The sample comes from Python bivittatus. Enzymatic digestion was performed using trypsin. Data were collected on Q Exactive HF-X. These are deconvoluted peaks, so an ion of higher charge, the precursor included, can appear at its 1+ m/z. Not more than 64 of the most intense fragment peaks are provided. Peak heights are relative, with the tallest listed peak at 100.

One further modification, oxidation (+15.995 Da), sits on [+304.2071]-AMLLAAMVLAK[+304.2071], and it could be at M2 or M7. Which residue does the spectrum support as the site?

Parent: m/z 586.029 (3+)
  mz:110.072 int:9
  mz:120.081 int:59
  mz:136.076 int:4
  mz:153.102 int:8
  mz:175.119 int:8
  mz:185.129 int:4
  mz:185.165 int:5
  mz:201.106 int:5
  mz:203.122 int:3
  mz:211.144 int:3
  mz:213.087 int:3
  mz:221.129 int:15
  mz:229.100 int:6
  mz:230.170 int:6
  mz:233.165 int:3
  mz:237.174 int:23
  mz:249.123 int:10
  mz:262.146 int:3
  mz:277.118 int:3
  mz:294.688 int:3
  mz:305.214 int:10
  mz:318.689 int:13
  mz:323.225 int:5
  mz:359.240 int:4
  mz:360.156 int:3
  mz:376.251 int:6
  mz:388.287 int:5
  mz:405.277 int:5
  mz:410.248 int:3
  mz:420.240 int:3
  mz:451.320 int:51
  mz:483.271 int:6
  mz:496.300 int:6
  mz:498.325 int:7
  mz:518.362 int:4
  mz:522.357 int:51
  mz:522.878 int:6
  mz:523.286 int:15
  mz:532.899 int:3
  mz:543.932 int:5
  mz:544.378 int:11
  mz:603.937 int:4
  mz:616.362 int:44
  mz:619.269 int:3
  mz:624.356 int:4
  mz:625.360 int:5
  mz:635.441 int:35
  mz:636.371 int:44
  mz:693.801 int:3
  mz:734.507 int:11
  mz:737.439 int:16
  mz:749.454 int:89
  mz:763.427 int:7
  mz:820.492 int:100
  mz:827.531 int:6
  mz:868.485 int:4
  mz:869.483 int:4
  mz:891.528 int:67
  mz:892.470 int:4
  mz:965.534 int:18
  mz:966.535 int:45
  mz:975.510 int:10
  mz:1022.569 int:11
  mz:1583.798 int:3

M2 accounts for b4 at 749.454, b5 at 820.492 and b6 at 891.528, which M7 cannot do. Site = M2; peptide = [+304.2071]-AM[+15.9949]LLAAMVLAK[+304.2071].

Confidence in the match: 99%
Labelled peaks: {"y1 +K[+304.2071]": 451.320, "y2 +A": 522.357, "y3 +L": 635.441, "y4 +V": 734.507, "b1 +[+304.2071]-A": 376.251, "b2 +M[+15.9949]": 523.286, "b3 +L": 636.371, "b4 +L": 749.454, "b5 +A": 820.492, "b6 +A": 891.528, "b7 +M": 1022.569, "b6-CH4SO": 827.531, "internal-LA": 185.129, "whole tag": 305.214}